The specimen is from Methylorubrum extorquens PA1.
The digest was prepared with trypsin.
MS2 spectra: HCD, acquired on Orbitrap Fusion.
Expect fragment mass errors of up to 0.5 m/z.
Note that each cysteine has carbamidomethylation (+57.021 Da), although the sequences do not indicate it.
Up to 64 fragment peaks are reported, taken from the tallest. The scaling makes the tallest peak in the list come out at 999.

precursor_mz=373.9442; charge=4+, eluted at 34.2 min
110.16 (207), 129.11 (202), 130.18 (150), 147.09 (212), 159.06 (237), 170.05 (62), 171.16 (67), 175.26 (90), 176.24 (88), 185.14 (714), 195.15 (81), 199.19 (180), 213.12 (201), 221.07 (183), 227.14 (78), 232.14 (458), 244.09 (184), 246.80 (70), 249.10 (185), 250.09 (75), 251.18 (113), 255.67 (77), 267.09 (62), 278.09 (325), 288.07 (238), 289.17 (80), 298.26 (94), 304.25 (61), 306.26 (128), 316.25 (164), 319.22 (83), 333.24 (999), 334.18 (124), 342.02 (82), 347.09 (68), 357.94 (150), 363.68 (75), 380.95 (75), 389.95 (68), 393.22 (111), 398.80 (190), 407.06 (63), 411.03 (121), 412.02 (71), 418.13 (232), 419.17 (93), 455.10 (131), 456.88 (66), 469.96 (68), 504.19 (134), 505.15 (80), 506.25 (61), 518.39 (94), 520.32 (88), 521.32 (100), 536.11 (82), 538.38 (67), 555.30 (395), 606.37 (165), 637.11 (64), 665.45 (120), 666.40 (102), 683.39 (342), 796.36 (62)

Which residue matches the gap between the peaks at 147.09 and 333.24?
With a residue mass of 186.08, tryptophan (W) matches the gap of 186.15.

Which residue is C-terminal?
Lysine, i.e. K.

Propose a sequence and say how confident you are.
TEHGLVLHTGDWK
Estimated confidence: 99%

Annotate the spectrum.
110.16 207 imm H
129.11 202 y1-H2O+
130.18 150 ?
147.09 212 y1+
159.06 237 imm W
170.05 62 ?
171.16 67 ?
175.26 90 ?
176.24 88 ?
185.14 714 ?
195.15 81 ?
199.19 180 ?
213.12 201 b2-H2O+ or b4++
221.07 183 ?
227.14 78 ?
232.14 458 ?
244.09 184 ?
246.80 70 ?
249.10 185 ?
250.09 75 ?
251.18 113 ?
255.67 77 ?
267.09 62 ?
278.09 325 ?
288.07 238 ?
289.17 80 ?
298.26 94 ?
304.25 61 ?
306.26 128 ?
316.25 164 y2-NH3+
319.22 83 b6++ or y8+++
333.24 999 y2+
334.18 124 ?
342.02 82 ?
347.09 68 ?
357.94 150 ?
363.68 75 ?
380.95 75 ?
389.95 68 ?
393.22 111 ?
398.80 190 ?
407.06 63 ?
411.03 121 ?
412.02 71 ?
418.13 232 ?
419.17 93 ?
455.10 131 ?
456.88 66 ?
469.96 68 ?
504.19 134 ?
505.15 80 ?
506.25 61 ?
518.39 94 ?
520.32 88 b5-H2O+
521.32 100 ?
536.11 82 ?
538.38 67 b5+
555.30 395 ?
606.37 165 y5+
637.11 64 ?
665.45 120 ?
666.40 102 ?
683.39 342 ?
796.36 62 ?

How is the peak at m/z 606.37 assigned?
It is y5+ at m/z 606.37: the last 5 residues (TGDWK), charge 1+.

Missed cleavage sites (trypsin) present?
Missed sites: 0.

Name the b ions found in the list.
b5.

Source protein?
MBL fold metallo-hydrolase (BK022_09665, A0A1S1PA35), residues 158 to 170; number of other genes with the same peptide: 1.